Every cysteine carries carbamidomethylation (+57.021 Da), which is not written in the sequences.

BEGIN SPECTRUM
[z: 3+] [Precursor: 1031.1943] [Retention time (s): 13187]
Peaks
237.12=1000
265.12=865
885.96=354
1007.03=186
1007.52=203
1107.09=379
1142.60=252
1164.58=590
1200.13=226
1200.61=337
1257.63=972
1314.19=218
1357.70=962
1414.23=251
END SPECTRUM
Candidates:
  TYLSLDDASIEIGLTPNRGDCLSIAGLAR (0.90)
Explained intensity: 83%
Bond coverage: 9 of 28
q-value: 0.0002
Protein: Phenylalanine--tRNA ligase beta subunit (pheT, Q88K22)
Measured neutral mass: 3090.561 Da
Residues the ladder does not order: T1-Y2, S9-I10, E11-I12, G13-R29
Interpreted peaks:
237.12	a2
265.12	b2
885.96	y17(2+)
1007.03	y19(2+)
1107.09	y21(2+)
1142.60	y22(2+)
1200.13	y23(2+)
1257.63	y24(2+)
1314.19	y25(2+)
1357.70	y26(2+)
1414.23	y27(2+)

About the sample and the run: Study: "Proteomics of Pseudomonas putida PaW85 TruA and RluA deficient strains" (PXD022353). Organism of origin: Pseudomonas putida KT2440. The sample: strain: PaW85 (KT2440 isogenic); material: whole cells; genotype: wild type; medium: M9 glucose + casamino acids; time: mid-log phase. Enzyme: trypsin. Data acquired on LTQ Orbitrap XL.